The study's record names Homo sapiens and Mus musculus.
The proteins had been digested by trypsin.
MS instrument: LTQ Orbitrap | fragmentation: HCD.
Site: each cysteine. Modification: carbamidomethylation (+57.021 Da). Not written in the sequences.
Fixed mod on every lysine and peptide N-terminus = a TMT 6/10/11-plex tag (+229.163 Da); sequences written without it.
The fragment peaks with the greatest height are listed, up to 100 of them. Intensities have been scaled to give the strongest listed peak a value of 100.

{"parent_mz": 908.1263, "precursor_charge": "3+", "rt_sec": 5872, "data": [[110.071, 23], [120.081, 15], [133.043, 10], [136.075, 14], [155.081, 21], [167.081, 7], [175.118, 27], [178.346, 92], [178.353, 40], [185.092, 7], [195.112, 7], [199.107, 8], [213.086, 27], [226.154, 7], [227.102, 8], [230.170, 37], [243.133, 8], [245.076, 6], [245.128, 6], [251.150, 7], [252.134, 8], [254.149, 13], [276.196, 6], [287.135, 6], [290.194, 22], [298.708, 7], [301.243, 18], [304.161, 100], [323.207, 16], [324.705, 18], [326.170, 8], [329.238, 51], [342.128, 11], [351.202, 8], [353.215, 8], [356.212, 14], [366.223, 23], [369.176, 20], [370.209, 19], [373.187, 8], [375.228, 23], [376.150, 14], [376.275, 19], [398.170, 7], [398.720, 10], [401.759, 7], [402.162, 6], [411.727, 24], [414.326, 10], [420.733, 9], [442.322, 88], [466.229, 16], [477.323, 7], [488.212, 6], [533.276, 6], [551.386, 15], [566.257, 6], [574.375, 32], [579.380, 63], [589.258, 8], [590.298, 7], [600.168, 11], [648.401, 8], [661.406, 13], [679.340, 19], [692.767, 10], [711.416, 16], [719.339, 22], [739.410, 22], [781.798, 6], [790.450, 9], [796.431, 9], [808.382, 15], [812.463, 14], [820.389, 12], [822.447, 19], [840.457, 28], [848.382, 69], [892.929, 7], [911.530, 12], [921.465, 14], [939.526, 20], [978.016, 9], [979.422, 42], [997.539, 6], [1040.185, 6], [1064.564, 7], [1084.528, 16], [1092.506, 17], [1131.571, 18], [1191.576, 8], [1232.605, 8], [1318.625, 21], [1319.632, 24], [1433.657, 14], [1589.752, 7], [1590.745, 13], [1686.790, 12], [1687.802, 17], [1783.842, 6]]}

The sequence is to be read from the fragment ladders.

The neutral mass is 2721.357 Da for the 3+ precursor at m/z 908.1263.

Reading from the C-terminal end, the y series starts at water plus a proton (19.018):
y1 175.118: +156.100 = R
y2 304.161: +129.043 = E
y4 566.257: +262.096 = possibly D + F, or M + M
y5 679.340: +113.083 = L/I
y6 808.382: +129.042 = E
y7 921.465: +113.083 = L/I
y8 1084.528: +163.063 = Y
y10 1318.625: +234.097 = possibly A + Y, or F + S, or H + P
y11 1433.657: +115.032 = D
y? 1589.752: +156.095 = possibly R, or G + V
y? 1686.790: +97.038 = P
y? 1783.842: +97.052 = P
Final y -> MH+: 938.52 = unidentified residues

The b ladder begins at 1.007 (a proton) and is read from the N-terminus:
b1 329.238: +328.231 = V with the terminal +229.16
b2 442.322: +113.084 = L/I
b3 579.380: +137.058 = H
b4 739.410: +160.030 = C(+57.02)
b5 840.457: +101.047 = T
b6 939.526: +99.069 = V

Putting the steps together: VLHCTVPP<156.095>D<234.097>YLEL<262.096>ER. This is not a full sequence. L is written for L/I.

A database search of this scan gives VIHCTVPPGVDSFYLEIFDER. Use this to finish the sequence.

The gap of 156.095 is GV, calculated 156.090.
The gap of 234.097 is SF, calculated 234.100.
The gap of 262.096 is FD, calculated 262.095.
Peptide mass: 2721.368 Da (calculated).

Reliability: 0.99
Annotation: 110.071 H immonium; 120.081 F immonium; 133.043 C(cam) immonium; 136.075 Y immonium; 155.081 internal PG; 175.118 y1; 195.112 internal PP; 230.170 intact tag; 243.133 internal LE; 245.076 internal DE; 251.150 internal IH; 252.134 internal PPG; 254.149 internal PGV; 287.135 y2-NH3; 290.194 b3++; 301.243 a1; 304.161 y2; 329.238 b1; 351.202 internal VPPG; 369.176 internal PGVD; 370.209 b4++; 398.170 internal SFY; 402.162 y3-NH3; 411.727 b5-H2O++; 414.326 a2; 420.733 b5++; 442.322 b2; 466.229 internal PPGVD; 551.386 a3; 566.257 y4; 579.380 b3; 679.340 y5; 711.416 a4; 739.410 b4; 808.382 y6; 812.463 a5; 822.447 b5-H2O; 840.457 b5; 911.530 a6; 921.465 y7; 939.526 b6; 1084.528 y8; 1318.625 y10; 1319.632 y10 isotope; 1433.657 y11; 1589.752 y13; 1590.745 y13 isotope; 1686.790 y14; 1687.802 y14 isotope; 1783.842 y15